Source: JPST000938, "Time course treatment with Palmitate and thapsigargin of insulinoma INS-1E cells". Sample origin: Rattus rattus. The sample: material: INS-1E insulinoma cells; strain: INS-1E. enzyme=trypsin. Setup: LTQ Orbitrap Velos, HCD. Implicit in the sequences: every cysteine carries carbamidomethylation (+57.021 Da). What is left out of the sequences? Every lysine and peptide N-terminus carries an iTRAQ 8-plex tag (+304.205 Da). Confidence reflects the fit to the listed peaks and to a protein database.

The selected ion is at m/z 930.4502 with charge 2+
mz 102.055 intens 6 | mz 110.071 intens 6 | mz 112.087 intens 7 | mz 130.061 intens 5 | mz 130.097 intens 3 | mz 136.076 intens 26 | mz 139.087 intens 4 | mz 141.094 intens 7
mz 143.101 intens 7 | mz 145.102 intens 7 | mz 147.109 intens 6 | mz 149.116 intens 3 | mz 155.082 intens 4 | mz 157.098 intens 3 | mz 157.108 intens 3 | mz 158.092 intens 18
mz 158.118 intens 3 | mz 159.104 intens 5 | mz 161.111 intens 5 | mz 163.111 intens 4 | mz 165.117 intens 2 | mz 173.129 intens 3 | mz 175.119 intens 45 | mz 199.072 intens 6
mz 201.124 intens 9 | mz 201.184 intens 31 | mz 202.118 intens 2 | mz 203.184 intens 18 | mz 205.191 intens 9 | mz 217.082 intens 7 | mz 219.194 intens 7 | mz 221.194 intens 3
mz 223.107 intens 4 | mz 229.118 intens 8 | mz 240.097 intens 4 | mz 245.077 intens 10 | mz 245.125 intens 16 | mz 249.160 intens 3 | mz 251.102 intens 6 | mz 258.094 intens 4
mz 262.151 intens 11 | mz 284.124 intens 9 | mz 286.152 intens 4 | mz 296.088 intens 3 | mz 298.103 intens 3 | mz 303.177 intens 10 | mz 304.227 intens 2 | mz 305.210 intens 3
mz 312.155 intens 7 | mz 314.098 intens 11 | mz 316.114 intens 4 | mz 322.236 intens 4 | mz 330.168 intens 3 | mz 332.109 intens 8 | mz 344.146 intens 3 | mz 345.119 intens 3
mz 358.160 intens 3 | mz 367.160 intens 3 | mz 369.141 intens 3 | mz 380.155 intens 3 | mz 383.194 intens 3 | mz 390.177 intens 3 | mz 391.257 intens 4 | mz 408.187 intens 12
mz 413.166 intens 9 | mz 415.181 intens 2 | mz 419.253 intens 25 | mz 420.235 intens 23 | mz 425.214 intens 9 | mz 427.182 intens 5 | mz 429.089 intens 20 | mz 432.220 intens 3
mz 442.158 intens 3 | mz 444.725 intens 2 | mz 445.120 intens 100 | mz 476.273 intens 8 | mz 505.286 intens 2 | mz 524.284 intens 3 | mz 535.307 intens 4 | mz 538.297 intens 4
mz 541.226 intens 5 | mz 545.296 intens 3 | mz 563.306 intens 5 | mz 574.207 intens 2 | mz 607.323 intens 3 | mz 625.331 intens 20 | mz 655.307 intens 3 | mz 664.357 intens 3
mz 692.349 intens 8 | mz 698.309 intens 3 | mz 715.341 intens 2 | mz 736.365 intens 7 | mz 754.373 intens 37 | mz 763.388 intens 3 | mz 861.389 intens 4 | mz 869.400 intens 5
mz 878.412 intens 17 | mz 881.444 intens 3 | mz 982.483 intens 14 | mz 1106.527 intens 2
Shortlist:
* NGSEADIDESLYSR (confidence 99%)
Molecular formula: C70[13C]7H122N21[15N]O31
Mass error: +0.4 ppm
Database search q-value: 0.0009
Protein match: Ubiquitin-like modifier-activating enzyme 1 (Uba1, Q5U300)
Position in protein: 44-57
Ion assignments: 102.055 = imm(E) | 112.087 = imm(R-NH3) | 136.076 = imm(Y) | 157.108 = y(1)-H2O | 158.092 = y(1)-NH3 | 175.119 = y(1) | 245.125 = y(2)-NH3 | 262.151 = y(2) | 298.103 = int EAD-H2O | 305.210 = cleaved tag | 312.155 = int ESL-H2O | 314.098 = int DES-H2O | 316.114 = int EAD | 330.168 = int ESL | 332.109 = int DES | 344.146 = int DID | 358.160 = int IDE | 391.257 = a(1) | 408.187 = y(3)-NH3 | 415.181 = int ADID | 419.253 = b(1) | 425.214 = y(3) | 476.273 = b(2) | 538.297 = y(4) | 545.296 = b(3)-H2O | 563.306 = b(3) | 607.323 = y(5)-H2O | 625.331 = y(5) | 664.357 = a(4) | 692.349 = b(4) | 736.365 = y(6)-H2O | 754.373 = y(6) | 763.388 = b(5) | 861.389 = b(6)-NH3 | 869.400 = y(7) | 878.412 = b(6) | 982.483 = y(8) | 1106.527 = b(8)